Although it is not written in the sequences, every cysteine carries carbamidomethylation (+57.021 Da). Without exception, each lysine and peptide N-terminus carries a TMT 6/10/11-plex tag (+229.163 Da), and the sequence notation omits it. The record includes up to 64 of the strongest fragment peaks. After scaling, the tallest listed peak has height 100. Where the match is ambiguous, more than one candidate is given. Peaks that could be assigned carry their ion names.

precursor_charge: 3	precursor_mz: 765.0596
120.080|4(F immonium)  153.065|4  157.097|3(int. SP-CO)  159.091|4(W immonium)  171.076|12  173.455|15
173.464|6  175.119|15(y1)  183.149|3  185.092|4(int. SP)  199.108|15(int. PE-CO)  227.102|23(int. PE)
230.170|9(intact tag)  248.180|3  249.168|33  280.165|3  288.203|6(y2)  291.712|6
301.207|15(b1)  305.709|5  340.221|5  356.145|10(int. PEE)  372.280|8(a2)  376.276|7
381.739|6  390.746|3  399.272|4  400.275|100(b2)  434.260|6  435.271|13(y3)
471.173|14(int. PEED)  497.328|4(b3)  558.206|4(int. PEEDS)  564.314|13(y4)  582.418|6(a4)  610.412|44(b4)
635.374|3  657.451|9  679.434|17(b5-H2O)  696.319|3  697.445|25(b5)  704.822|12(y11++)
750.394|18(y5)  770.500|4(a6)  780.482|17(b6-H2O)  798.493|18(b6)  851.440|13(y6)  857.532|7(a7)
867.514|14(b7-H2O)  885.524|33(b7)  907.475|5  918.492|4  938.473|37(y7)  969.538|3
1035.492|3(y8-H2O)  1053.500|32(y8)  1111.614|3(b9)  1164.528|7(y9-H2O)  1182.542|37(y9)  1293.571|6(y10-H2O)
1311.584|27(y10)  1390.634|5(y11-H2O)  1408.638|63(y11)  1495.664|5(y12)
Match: AVPISTSPEEDSTWEFLR
Assignment confidence: near certain
Chemical formula: C100[13C]4H158N23[15N]O34
Monoisotopic mass: 2292.1477 Da
Mass error: +4.0 ppm
Cleavages seen: 17 of 17
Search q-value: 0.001
Measured neutral mass: 2292.157 Da
Termini: one end was not made by the enzyme
Residues the ladder does not order: none

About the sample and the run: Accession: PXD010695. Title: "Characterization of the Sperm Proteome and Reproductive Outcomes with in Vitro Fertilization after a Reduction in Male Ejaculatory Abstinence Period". Source species: Homo sapiens. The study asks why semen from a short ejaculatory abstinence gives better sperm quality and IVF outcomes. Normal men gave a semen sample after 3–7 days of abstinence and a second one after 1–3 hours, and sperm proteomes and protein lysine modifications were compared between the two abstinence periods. Sample conditions: material: sperm from semen; clinical group: normal. The protease used was trypsin. Run on Orbitrap Fusion, fragmented with HCD.